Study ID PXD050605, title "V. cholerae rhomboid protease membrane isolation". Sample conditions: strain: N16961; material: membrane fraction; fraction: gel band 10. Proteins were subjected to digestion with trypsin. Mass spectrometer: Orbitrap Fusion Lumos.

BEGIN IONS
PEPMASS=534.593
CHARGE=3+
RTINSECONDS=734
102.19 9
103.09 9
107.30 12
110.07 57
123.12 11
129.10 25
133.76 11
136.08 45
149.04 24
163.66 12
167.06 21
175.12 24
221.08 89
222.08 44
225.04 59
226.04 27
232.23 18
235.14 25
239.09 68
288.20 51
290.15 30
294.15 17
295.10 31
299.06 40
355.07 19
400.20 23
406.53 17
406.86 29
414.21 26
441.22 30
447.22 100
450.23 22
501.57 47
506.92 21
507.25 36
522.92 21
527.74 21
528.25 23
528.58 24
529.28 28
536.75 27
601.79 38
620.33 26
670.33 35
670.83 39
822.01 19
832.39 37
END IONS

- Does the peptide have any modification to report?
  No, there is none to report.

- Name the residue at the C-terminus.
  It is arginine (R).

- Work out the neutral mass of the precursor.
  1600.757 Da, i.e. (m/z − 1.00728) × 3.

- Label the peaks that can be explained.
  175.12  y(1) +R
450.23  y(4) +TSS
294.15  y(5)^2+ +H
832.39  y(8) +GTS
601.79  y(11)^2+ +LEQ
670.33  y(12)^2+ +H
447.22  y(12)^3+
501.57  y(13)^3+ +Y
400.20  b(3) +VYH
414.21  b(7)^2+
536.75  y(10)-17^2+
235.14  a(2)
110.07  Imm-H
136.08  Imm-Y
670.83  y(12)^2+ isotope

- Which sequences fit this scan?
  VYHLEQGTSHTSSR
Match probability: 0.99